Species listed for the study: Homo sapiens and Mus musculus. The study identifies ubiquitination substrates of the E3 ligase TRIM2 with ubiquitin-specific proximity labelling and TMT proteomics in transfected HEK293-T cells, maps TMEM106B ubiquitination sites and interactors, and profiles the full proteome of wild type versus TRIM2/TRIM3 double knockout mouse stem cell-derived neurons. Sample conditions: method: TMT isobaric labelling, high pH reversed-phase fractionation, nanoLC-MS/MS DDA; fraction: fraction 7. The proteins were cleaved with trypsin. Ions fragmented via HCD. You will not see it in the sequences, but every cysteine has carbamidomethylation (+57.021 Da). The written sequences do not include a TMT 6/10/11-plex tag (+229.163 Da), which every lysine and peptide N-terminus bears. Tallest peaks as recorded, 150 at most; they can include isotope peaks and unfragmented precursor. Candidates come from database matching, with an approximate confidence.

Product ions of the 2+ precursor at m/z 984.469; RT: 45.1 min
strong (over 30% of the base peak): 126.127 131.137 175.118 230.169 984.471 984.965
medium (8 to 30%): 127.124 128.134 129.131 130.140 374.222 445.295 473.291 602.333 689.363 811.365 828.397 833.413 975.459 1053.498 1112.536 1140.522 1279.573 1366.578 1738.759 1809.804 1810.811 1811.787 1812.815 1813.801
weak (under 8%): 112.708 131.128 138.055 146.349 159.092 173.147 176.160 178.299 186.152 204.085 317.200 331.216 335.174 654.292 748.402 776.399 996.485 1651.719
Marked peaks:
| m/z | ion |
|---|---|
| 126.127 | reporter ion |
| 127.124 | reporter ion |
| 128.134 | reporter ion |
| 129.131 | reporter ion |
| 130.140 | reporter ion |
| 131.137 | reporter ion |
| 159.092 | imm. W |
| 175.118 | y1 |
| 230.169 | intact tag |
| 317.200 | b1 |
| 374.222 | b2 |
| 445.295 | a3 |
| 473.291 | b3 |
| 602.333 | b4 |
| 689.363 | b5 |
| 748.402 | a6 |
| 776.399 | b6 |
| 811.365 | y7-NH3 |
| 828.397 | y7 |
| 833.413 | b7 |
| 975.459 | parent-H2O²⁺ |
| 996.485 | b8 |
| 1053.498 | b9 |
| 1112.536 | a10 |
| 1140.522 | b10 |
| 1279.573 | y12 |
| 1366.578 | y13 |
| 1651.719 | y16 |
Top hit: SGVESSGYGSPGPTWDR, 0.99
Calculated monoisotopic mass: 1966.9224 Da; Bonds covered: 11 of 16; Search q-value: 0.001; From protein: ATP-dependent RNA helicase A (Dhx9, O70133); Residues: 127-143; Protein's organism: Mus musculus; Observed mass: 1966.923 Da; Cleavage: one end was not made by the enzyme; Order taken from the database: P11-D16